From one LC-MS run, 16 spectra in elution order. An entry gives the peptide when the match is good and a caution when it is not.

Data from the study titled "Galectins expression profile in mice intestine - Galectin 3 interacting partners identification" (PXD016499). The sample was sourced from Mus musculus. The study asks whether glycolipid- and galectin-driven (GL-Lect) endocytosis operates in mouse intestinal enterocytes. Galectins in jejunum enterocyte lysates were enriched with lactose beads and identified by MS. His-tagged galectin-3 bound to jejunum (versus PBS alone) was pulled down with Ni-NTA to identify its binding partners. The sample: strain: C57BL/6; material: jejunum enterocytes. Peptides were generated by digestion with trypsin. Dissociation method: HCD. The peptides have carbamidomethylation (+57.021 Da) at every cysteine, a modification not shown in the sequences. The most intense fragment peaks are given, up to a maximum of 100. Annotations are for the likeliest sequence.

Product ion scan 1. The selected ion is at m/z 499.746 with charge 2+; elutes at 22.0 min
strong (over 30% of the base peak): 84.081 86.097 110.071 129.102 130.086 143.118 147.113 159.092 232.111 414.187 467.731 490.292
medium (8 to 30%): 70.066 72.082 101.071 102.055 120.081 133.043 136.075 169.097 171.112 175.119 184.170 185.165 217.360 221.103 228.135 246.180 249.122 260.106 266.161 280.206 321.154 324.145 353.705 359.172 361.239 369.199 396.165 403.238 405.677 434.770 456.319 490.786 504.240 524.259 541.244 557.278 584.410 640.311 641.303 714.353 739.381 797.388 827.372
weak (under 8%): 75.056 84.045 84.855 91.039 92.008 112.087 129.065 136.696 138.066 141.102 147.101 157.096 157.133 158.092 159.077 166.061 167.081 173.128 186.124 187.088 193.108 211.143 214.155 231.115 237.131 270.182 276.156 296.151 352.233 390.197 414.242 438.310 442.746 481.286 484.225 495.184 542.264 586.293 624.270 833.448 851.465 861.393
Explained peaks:
- 175.119: y1 +R
- 369.199: y3 +GH
- 484.225: y4 +N[+0.9840]
- 541.244: y5 +G
- 640.311: y6 +V
- 739.381: y7 +V
- 260.106: b2 +CV
- 359.172: b3 +V
- 158.092: y1-NH3
- 133.043: a1
- 232.111: a2
- 72.082: V immonium
- 110.071: H immonium
- 112.087: R-NH3 immonium
Peptide: CVVVGN[+0.9840]GHR
Probability correct: 85%
Close rivals: GIWHNNEK picked at isotope +1, probability 10%
Calculated mass: 997.4763 Da | Backbone bonds with an ion: 6 of 8 | Residues whose order the peaks leave open: C1-V2, G7-H8

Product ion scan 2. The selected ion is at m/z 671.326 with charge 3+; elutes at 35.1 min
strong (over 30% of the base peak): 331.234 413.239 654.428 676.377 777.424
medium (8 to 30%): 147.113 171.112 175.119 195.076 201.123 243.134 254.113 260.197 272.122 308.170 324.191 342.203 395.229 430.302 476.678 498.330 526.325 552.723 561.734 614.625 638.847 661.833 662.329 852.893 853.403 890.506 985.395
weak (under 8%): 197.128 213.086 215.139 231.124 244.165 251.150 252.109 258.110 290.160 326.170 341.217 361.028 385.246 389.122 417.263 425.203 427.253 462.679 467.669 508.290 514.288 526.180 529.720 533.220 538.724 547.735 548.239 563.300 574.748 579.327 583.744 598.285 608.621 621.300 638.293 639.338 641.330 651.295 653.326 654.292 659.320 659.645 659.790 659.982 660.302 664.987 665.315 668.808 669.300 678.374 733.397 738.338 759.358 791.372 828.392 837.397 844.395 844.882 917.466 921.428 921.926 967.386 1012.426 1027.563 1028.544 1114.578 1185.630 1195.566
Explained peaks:
- 175.119: y1 +R
- 508.290: y4 +VYA
- 579.327: y5 +A
- 676.377: y6 +P
- 777.424: y7 +T
- 890.506: y8 +L
- 1027.563: y9 +H
- 514.288: y9 2+
- 1185.630: y11 +AS
- 852.893: y15 2+
- 921.428: y16 2+ +H
- 614.625: y16 3+
- 171.112: b1 +[+42.0106]-K
- 308.170: b2 +H
- 985.395: b8
- 561.734: b9 2+ +H
- 668.808: b11 2+ +LT
- 844.395: y15-NH3 2+
- 290.160: b2-H2O
- 967.386: b8-H2O
- 552.723: b9-H2O 2+
- 659.790: b11-H2O 2+
- 665.315: prec-H2O 3+
- 389.122: NNC internal
- 526.180: HNNC internal
- 921.926: y16 2+ M+1
Peptide: [+42.0106]-KHNNCMASHLTPAVYAR
Probability correct: 80%
Close rivals: K[+42.0106]HNNCMASHLTPAVYAR, probability 10%

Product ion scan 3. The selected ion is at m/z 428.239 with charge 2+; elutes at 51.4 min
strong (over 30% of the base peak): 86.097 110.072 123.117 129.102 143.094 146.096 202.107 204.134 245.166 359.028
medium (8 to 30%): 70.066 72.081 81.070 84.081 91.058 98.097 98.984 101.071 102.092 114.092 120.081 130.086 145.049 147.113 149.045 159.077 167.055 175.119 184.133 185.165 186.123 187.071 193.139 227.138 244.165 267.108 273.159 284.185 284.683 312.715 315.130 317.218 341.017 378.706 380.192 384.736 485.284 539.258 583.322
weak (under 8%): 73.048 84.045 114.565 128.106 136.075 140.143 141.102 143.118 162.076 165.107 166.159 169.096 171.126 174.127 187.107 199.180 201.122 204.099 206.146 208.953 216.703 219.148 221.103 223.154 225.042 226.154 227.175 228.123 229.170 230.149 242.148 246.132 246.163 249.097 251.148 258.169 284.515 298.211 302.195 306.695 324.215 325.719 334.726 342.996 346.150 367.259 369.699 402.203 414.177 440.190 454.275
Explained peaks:
- 147.113: y1 +K
- 204.134: y2 +G
- 317.218: y3 +I
- 454.275: y4 +H
- 583.322: y5 +E
- 273.159: b2 +[+26.0157]-VF
- 402.203: b3 +E
- 539.258: b4 +H
- 129.102: y1-H2O
- 130.086: y1-NH3
- 186.123: y2-H2O
- 187.107: y2-NH3
- 98.097: a1
- 245.166: a2
- 380.192: EHI internal
- 414.177: FEH internal
- 72.081: V immonium
- 84.045: E-H2O immonium
- 84.081: K-NH3 immonium
- 86.097: L/I immonium
- 110.072: H immonium
- 120.081: F immonium
Peptide: [+26.0157]-VFEHIGK
Probability correct: 60%

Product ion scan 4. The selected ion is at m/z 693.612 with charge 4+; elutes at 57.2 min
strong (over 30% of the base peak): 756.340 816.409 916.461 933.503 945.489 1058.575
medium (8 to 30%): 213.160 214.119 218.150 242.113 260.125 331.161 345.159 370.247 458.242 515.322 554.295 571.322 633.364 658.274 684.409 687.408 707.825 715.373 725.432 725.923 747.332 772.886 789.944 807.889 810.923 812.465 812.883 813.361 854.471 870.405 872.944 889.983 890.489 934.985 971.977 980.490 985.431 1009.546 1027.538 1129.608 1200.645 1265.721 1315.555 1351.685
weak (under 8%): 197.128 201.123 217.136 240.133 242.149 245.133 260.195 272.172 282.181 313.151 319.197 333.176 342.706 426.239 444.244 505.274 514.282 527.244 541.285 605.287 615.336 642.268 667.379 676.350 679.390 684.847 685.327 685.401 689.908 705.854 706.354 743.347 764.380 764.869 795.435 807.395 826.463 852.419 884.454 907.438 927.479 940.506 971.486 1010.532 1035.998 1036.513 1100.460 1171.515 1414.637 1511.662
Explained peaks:
- 218.150: y2 +AK
- 319.197: y3 +T
- 515.322: y5 +PV
- 1265.721: y12
- 633.364: y12 2+
- 689.908: y13 2+ +L
- 725.432: y14 2+ +A
- 789.944: y15 2+ +E
- 854.471: y16 2+ +E
- 889.983: y17 2+ +A
- 933.503: y18 2+ +S
- 201.123: y2-NH3
- 890.489: y17 2+ M+1
Peptide: M[+15.9949]GDSASKVISAEEALPGRTEPIPVTAK picked at isotope +1
Probability correct: 90%
Calculated mass: 2769.4219 Da | Backbone bonds with an ion: 10 of 26 | Residues whose order the peaks leave open: M1-I9, P16-I22, P23-V24, A26-K27

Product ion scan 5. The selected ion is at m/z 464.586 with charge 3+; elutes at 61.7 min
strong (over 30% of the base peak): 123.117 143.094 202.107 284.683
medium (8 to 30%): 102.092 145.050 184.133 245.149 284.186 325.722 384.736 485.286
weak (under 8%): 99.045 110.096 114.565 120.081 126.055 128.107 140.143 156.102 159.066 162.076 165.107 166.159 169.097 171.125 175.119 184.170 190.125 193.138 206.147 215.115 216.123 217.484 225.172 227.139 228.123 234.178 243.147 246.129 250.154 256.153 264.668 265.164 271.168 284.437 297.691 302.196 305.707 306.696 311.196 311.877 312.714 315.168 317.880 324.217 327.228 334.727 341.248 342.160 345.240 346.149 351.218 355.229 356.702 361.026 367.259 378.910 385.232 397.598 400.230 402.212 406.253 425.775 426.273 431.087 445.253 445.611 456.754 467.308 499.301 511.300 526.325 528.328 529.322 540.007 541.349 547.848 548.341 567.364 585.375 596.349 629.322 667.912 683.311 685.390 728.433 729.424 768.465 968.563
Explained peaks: none
Peptide: unidentified

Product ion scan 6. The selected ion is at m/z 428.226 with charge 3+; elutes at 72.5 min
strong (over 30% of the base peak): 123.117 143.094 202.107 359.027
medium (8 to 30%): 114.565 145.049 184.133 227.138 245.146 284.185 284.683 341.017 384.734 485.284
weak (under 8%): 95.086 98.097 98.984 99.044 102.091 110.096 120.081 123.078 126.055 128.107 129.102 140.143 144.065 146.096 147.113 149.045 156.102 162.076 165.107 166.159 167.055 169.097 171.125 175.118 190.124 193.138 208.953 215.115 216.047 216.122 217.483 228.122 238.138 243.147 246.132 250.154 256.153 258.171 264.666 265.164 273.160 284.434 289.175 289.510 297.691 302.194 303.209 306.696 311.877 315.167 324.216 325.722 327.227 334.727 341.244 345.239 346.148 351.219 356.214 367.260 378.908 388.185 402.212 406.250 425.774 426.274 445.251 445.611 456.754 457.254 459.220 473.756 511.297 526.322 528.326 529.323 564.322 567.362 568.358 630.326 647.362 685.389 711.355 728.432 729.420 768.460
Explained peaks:
- 147.113: y1 +K
- 303.209: y2 +R
- 564.322: y4 +NF
- 711.355: y5 +M[+15.9949]
- 273.160: b2 +[+26.0157]-VF
- 388.185: b3 +D
- 459.220: b4 +A
- 129.102: y1-H2O
- 647.362: y5-CH4SO
- 98.097: a1
- 120.081: F immonium
Peptide: [+26.0157]-VFDAIM[+15.9949]NFRK
Probability correct: 40%

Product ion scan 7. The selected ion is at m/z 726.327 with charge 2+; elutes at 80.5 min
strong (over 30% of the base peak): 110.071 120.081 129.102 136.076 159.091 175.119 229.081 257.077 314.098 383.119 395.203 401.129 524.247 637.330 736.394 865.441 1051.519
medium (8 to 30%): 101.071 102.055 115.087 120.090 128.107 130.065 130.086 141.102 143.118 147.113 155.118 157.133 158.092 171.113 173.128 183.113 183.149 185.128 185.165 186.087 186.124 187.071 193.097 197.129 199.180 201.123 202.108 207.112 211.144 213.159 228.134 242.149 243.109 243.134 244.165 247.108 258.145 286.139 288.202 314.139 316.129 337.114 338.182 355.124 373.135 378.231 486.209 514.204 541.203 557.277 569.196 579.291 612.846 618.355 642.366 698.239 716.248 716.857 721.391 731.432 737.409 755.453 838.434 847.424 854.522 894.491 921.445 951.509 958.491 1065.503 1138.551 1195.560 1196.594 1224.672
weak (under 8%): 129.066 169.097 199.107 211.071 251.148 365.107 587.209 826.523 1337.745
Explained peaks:
- 175.119: y1 +R
- 338.182: y2 +Y
- 395.203: y3 +G
- 524.247: y4 +E
- 637.330: y5 +I
- 736.394: y6 +V
- 865.441: y7 +E
- 1051.519: y8 +W
- 1138.551: y9 +S
- 257.077: b2 +[+26.0157]-DD
- 314.098: b3 +G
- 401.129: b4 +S
- 587.209: b5 +W
- 716.248: b6 +E
- 158.092: y1-NH3
- 847.424: y7-H2O
- 383.119: b4-H2O
- 569.196: b5-H2O
- 698.239: b6-H2O
- 229.081: a2
- 373.135: a4
- 185.165: VI-CO internal
- 187.071: EG internal
- 213.159: VI internal
- 243.134: IE internal
- 316.129: WE internal
- 102.055: E immonium
- 136.076: Y immonium
- 159.091: W immonium
Peptide: [+26.0157]-DDGSWEVIEGYR
Probability correct: 90%
Calculated mass: 1450.6365 Da | Backbone bonds with an ion: 10 of 11 | Residues whose order the peaks leave open: D1-D2

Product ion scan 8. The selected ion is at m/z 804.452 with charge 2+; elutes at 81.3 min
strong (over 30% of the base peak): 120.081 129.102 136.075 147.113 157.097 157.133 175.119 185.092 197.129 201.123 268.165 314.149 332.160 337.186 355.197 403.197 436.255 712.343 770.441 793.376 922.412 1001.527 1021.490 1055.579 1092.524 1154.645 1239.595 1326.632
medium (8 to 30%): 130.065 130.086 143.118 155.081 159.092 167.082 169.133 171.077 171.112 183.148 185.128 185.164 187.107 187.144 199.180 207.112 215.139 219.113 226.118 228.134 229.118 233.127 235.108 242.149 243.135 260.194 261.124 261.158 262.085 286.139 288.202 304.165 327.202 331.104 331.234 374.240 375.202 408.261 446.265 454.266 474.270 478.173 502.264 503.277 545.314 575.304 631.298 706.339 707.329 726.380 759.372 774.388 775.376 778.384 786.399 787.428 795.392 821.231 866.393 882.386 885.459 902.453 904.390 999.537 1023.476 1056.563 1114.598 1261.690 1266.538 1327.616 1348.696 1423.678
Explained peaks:
- 147.113: y1 +K
- 260.194: y2 +I
- 374.240: y3 +N
- 503.277: y4 +E
- 770.441: y7 +PVA
- 885.459: y8 +D
- 1055.579: y10 +GI
- 1154.645: y11 +V
- 197.129: b2 +[+26.0157]-LG
- 268.165: b3 +A
- 355.197: b4 +S
- 454.266: b5 +V
- 1348.696: b14
- 129.102: y1-H2O
- 130.086: y1-NH3
- 726.380: y15-NH3 2+
- 337.186: b4-H2O
- 436.255: b5-H2O
- 169.133: a2
- 327.202: a4
- 286.139: GID internal
Peptide: [+26.0157]-LGASVVGIDPVAENIK
Probability correct: 85%
Calculated mass: 1606.8930 Da | Backbone bonds with an ion: 11 of 15 | Residues whose order the peaks leave open: L1-G2, G7-I8, P10-A12

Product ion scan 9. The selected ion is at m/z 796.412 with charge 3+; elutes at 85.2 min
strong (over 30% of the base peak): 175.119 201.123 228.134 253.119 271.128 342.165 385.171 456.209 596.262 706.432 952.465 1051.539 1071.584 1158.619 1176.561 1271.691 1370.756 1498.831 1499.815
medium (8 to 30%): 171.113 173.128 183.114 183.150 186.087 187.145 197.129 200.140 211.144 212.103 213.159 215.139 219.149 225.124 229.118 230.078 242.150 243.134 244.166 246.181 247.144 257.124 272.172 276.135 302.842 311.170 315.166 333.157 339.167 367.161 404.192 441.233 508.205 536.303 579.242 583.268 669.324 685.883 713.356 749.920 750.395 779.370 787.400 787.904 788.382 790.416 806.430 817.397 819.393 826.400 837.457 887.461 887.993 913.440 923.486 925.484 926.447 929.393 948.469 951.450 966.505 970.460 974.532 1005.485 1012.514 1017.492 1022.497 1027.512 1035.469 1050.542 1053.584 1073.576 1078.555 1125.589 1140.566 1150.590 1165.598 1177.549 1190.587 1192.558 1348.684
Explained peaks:
- 246.181: y2 +VK
- 837.457: y7
- 974.532: y8 +H
- 1071.584: y9 +P
- 536.303: y9 2+
- 1158.619: y10 +S
- 1271.691: y11 +I
- 1370.756: y12 +V
- 685.883: y12 2+
- 1498.831: y14 +GA
- 749.920: y14 2+
- 966.505: y18 2+
- 271.128: b2 +[+42.0106]-LD
- 385.171: b3 +N
- 456.209: b4 +A
- 1053.584: y9-H2O
- 1050.542: y20-NH3 2+
- 253.119: b2-H2O
- 367.161: b3-H2O
- 596.262: b6-H2O
- 929.393: b9-NH3
- 243.134: a2
- 790.416: prec-H2O 3+
- 228.134: GAV internal
- 257.124: QGA internal
- 333.157: FQG internal
- 404.192: AFQG internal
Peptide: [+42.0106]-LDNASAFQGAVISPHYDSLLVK
Probability correct: 85%
Calculated mass: 2386.2169 Da | Backbone bonds with an ion: 11 of 21 | Residues whose order the peaks leave open: L1-D2, S5-Q8, G9-A10, Y16-L20, V21-K22

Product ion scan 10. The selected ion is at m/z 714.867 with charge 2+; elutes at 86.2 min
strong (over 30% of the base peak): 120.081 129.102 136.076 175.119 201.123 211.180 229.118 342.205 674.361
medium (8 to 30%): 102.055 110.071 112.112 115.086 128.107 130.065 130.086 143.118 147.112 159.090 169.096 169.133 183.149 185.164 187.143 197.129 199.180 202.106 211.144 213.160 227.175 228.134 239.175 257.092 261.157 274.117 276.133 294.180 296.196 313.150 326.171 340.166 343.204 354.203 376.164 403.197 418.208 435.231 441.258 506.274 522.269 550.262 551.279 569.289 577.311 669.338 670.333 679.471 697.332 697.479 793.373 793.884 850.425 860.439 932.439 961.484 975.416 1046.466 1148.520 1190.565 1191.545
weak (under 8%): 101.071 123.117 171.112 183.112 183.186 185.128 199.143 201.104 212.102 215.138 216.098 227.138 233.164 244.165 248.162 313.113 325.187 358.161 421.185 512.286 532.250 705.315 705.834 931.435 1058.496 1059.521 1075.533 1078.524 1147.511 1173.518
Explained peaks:
- 175.119: y1 +R
- 435.231: y3 +PY
- 506.274: y4 +A
- 577.311: y5 +A
- 674.361: y6 +P
- 860.439: y7 +W
- 961.484: y8 +T
- 1075.533: y9 +N
- 1190.565: y10 +D
- 239.175: b2 +[+26.0157]-VL
- 354.203: b3 +D
- 569.289: b5 +NT
- 418.208: y3-NH3
- 1058.496: y9-NH3
- 1173.518: y10-NH3
- 551.279: b5-H2O
- 211.180: a2
- 403.197: AAPY internal
- 136.076: Y immonium
- 159.090: W immonium
Peptide: [+26.0157]-VLDNTWPAAPYR
Probability correct: 85%
Calculated mass: 1427.7197 Da | Backbone bonds with an ion: 9 of 11 | Residues whose order the peaks leave open: V1-L2, P10-Y11

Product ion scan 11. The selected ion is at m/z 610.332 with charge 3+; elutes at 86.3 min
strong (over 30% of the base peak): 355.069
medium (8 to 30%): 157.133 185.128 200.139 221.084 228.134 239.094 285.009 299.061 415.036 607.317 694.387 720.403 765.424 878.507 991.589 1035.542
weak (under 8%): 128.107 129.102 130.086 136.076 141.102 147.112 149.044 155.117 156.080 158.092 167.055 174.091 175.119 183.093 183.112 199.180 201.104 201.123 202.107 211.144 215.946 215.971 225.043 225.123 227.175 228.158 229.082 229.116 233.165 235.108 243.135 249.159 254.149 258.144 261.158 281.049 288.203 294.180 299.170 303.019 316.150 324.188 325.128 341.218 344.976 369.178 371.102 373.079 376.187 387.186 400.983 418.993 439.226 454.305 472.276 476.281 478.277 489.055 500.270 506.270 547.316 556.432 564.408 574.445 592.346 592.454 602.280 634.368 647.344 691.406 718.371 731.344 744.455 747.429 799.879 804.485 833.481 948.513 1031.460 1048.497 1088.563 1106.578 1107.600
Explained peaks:
- 147.112: y1 +K
- 294.180: y2 +F
- 183.112: y3 2+ +A
- 261.158: y5 2+ +GV
- 592.346: y6 +A
- 691.406: y7 +V
- 804.485: y8 +L
- 254.149: b2 +[+26.0157]-VQ
- 439.226: b5 +GGA
- 129.102: y1-H2O
- 130.086: y1-NH3
Peptide: [+26.0157]-VQGGALEESQLVAGVAFK
Probability correct: 35%

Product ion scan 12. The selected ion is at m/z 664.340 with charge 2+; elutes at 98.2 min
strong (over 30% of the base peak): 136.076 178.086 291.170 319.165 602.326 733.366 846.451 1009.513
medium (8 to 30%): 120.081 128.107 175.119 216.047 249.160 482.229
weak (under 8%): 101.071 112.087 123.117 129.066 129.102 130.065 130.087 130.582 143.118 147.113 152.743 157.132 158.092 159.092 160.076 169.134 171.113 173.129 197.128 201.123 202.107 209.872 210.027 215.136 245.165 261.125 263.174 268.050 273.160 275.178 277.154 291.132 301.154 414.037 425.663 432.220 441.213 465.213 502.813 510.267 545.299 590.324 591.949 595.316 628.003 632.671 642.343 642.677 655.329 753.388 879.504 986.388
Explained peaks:
- 175.119: y1 +R
- 432.220: y3 +QE
- 545.299: y4 +I
- 602.326: y5 +G
- 733.366: y6 +M
- 846.451: y7 +I
- 1009.513: y8 +Y
- 319.165: b2 +[+42.0106]-YI
- 482.229: b3 +Y
- 595.316: b4 +I
- 158.092: y1-NH3
- 301.154: b2-H2O
- 178.086: a1
- 291.170: a2
- 655.329: prec-H2O 2+
- 143.118: GI-CO internal
- 171.113: GI internal
- 249.160: IY-CO internal
- 277.154: IY internal
- 465.213: YIMG internal
- 101.071: Q immonium
- 112.087: R-NH3 immonium
- 136.076: Y immonium
Peptide: [+42.0106]-YIYIMGIQER
Probability correct: 80%

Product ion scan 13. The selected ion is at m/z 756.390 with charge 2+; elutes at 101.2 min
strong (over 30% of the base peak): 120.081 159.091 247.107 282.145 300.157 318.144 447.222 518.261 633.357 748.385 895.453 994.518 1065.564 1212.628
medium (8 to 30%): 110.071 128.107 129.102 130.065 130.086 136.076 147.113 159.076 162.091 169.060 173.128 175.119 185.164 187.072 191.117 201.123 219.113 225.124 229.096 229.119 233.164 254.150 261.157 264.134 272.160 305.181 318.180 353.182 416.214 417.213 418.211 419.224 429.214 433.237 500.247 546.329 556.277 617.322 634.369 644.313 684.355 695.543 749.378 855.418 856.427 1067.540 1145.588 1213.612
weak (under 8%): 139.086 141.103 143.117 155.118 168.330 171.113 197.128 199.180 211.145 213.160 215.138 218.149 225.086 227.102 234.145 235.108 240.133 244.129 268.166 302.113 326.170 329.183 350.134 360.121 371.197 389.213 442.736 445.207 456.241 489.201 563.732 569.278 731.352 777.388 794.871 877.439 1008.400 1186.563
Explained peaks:
- 147.113: y1 +K
- 218.149: y2 +A
- 305.181: y3 +S
- 433.237: y4 +Q
- 546.329: y5 +I
- 633.357: y6 +S
- 748.385: y7 +D
- 895.453: y8 +F
- 994.518: y9 +V
- 1065.564: y10 +A
- 1212.628: y11 +F
- 187.072: b2 +[+42.0106]-GS
- 300.157: b3 +I
- 447.222: b4 +F
- 518.261: b5 +A
- 617.322: b6 +V
- 129.102: y1-H2O
- 130.086: y1-NH3
- 201.123: y2-NH3
- 416.214: y4-NH3
- 731.352: y7-NH3
- 877.439: y8-H2O
- 169.060: b2-H2O
- 282.145: b3-H2O
- 429.214: b4-H2O
- 500.247: b5-H2O
- 159.076: a2
- 272.160: a3
- 143.117: AV-CO internal
- 171.113: AV internal
- 191.117: FA-CO internal
- 219.113: FA internal
- 318.180: FAV internal
- 329.183: SIQ internal
- 350.134: FDS internal
- 120.081: F immonium
Peptide: [+42.0106]-GSIFAVFDSIQSAK
Probability correct: 90%
Calculated mass: 1510.7668 Da | Backbone bonds with an ion: 12 of 13 | Residues whose order the peaks leave open: G1-S2

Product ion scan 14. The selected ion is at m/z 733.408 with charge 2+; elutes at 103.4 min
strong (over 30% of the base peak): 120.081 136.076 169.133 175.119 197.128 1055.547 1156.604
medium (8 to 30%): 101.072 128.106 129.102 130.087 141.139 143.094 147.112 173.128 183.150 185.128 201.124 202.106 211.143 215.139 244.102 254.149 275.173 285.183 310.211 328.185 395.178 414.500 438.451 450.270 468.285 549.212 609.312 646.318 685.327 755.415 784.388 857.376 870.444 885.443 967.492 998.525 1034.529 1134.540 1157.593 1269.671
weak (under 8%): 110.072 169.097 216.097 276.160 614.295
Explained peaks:
- 175.119: y1 +R
- 614.295: y4 +EYF
- 685.327: y5 +A
- 784.388: y6 +V
- 885.443: y7 +T
- 998.525: y8 +L
- 1055.547: y9 +G
- 1156.604: y10 +T
- 1269.671: y11 +L
- 197.128: b2 +[+26.0157]-VA
- 310.211: b3 +L
- 468.285: b5 +TG
- 450.270: b5-H2O
- 169.133: a2
- 173.128: TV-CO internal
- 185.128: AL internal
- 201.124: TV internal
- 215.139: LT internal
- 120.081: F immonium
- 136.076: Y immonium
Peptide: [+26.0157]-VALTGLTVAEYFR
Probability correct: 85%
Calculated mass: 1464.7977 Da | Backbone bonds with an ion: 9 of 12 | Residues whose order the peaks leave open: V1-A2, E10-F12

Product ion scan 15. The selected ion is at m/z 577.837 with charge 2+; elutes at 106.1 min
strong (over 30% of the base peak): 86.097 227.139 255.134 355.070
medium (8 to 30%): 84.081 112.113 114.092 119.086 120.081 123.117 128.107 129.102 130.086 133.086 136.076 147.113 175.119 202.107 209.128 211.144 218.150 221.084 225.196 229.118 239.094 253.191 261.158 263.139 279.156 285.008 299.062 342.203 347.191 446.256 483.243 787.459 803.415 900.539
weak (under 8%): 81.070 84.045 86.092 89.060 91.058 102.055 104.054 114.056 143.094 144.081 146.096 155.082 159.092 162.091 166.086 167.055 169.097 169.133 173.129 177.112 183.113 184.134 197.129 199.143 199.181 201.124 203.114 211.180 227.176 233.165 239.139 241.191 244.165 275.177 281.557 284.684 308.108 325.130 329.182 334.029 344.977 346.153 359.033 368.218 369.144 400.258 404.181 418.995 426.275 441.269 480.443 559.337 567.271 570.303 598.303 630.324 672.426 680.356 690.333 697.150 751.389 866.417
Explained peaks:
- 147.113: y1 +K
- 218.150: y2 +A
- 347.191: y3 +E
- 446.256: y4 +V
- 672.426: y6 +LL
- 787.459: y7 +D
- 900.539: y8 +L
- 255.134: b2 +[+26.0157]-DL
- 368.218: b3 +L
- 483.243: b4 +D
- 129.102: y1-H2O
- 130.086: y1-NH3
- 201.124: y2-NH3
- 329.182: y3-H2O
- 114.056: a1
- 227.139: a2
- 342.203: LLD internal
- 441.269: DLLV internal
- 84.045: E-H2O immonium
- 84.081: K-NH3 immonium
- 86.097: L/I immonium
- 102.055: E immonium
Peptide: [+26.0157]-DLLDLLVEAK
Probability correct: 85%
Calculated mass: 1153.6594 Da | Backbone bonds with an ion: 7 of 9 | Residues whose order the peaks leave open: D1-L2

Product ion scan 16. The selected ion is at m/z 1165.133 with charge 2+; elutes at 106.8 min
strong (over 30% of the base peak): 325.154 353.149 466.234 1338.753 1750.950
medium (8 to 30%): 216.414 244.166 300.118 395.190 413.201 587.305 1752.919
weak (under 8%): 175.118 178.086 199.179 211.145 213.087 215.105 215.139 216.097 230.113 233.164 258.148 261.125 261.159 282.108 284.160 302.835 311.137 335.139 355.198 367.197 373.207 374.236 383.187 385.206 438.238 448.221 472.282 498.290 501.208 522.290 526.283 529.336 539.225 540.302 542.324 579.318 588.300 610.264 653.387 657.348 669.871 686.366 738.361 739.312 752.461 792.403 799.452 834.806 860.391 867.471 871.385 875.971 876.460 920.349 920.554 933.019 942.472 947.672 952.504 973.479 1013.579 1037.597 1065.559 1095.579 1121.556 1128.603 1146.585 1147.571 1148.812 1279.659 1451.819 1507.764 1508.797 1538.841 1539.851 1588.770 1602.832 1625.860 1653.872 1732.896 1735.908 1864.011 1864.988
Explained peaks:
- 244.166: y2 +PK
- 373.207: y3 +E
- 472.282: y4 +V
- 587.305: y5 +D
- 686.366: y6 +V
- 799.452: y7 +L
- 1013.579: y9 +TL
- 1128.603: y10 +D
- 1338.753: y12 +PL
- 669.871: y12 2+
- 1451.819: y13 +L
- 1538.841: y14 +S
- 1653.872: y15 +D
- 1750.950: y16 +P
- 875.971: y16 2+
- 1864.011: y17 +L
- 353.149: b2 +[+42.0106]-YF
- 466.234: b3 +I
- 579.318: b4 +L
- 355.198: y3-H2O
- 1732.896: y16-H2O
- 867.471: y16-NH3 2+
- 335.139: b2-H2O
- 448.221: b3-H2O
- 973.479: b8-H2O
- 1625.860: b14-H2O
- 178.086: a1
- 325.154: a2
- 438.238: a3
- 211.145: LP internal
- 213.087: PD internal
- 215.139: TL internal
- 233.164: FI-CO internal
- 261.159: FI internal
- 282.108: PDS-H2O internal
- 300.118: PDS internal
- 413.201: LPDS internal
- 540.302: PLDTL internal
- 653.387: PLDTLL internal
- 1539.851: y14 M+1
Peptide: [+42.0106]-YFILPDSLPLDTLLVDVEPK
Probability correct: 85%
Calculated mass: 2328.2505 Da | Backbone bonds with an ion: 15 of 19 | Residues whose order the peaks leave open: Y1-F2, P9-L10, T12-L13, P19-K20